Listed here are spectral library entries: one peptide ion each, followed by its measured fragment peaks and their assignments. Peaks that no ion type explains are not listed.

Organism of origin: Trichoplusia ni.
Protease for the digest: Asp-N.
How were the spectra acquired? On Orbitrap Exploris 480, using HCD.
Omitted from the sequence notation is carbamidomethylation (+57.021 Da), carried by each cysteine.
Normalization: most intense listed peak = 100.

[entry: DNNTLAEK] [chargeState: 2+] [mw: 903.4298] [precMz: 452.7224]
m/z	intensity	assignment
675.372	18	y6
561.327	15	y5
460.278	11	y4
347.193	32	y3
276.155	12	y2
258.145	14	y2-H2O
230.078	16	b2
212.068	9	b2-H2O
147.113	26	y1
130.087	14	y1-NH3
129.102	100	y1-H2O
P(correct): 0.99